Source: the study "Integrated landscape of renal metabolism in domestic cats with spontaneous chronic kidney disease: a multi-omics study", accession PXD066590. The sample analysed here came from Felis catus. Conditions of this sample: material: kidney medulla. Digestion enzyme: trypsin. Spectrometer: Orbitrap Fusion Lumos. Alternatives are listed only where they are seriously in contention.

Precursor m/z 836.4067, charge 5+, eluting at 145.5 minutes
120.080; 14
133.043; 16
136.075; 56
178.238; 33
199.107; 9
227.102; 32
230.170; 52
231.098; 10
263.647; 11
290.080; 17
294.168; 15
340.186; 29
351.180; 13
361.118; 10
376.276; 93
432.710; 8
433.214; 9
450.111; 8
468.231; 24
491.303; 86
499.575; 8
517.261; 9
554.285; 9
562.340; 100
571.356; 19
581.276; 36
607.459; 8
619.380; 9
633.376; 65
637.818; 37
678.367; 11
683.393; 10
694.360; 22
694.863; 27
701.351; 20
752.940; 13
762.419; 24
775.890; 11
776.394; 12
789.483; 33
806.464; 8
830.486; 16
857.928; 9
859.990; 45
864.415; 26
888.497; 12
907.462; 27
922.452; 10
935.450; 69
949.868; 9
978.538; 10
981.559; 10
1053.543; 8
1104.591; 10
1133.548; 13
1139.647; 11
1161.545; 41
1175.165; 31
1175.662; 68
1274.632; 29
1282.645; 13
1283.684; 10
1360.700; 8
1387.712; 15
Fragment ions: 376.28: y1 +K(tmt); 491.30: y2 +D; 562.34: y3 +A; 633.38: y4 +A; 762.42: y5 +E; 922.45: y6 +C(cam); 294.17: b2 +RH; 554.29: b4 +PY; 701.35: b5 +F; 351.18: b5^2+; 864.42: b6 +Y; 432.71: b6^2+; 935.45: b7 +A; 468.23: b7^2+; 1161.55: b9 +PE; 581.28: b9^2+; 1274.63: b10 +L; 637.82: b10^2+; 1387.71: b11 +L; 694.36: b11^2+; 775.89: b12^2+ +Y; 907.46: a7; 1133.55: a9; 199.11: int. PE-28; 227.10: int. PE; 231.10: int. TE; 290.08: int. EC(cam); 340.19: int. PEL; 361.12: int. C(cam)EA; 450.11: int. EC(cam)C(cam); 120.08: Imm-F; 133.04: Imm-C(cam); 136.08: Imm-Y; 230.17: tag ion; 694.86: b11^2+ isotope; 776.39: b12^2+ isotope
First choice: RHPYFYAPELLYYAEEYK(tmt)GVFTEC(cam)C(cam)EAADK(tmt) (confidence 99%)
Modifications: a TMT 6/10/11-plex tag on K18, carbamidomethylation on C24, carbamidomethylation on C25 and a TMT 6/10/11-plex tag on K30
Calculated mass: 4177.0007 Da
Explained intensity: 71%
Bonds covered: 15 of 29
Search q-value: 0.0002
Species: Felis catus
Neutral mass: 4176.997 Da
Residues the ladder does not order: R1-H2, P3-Y4, P8-E9, Y13-C24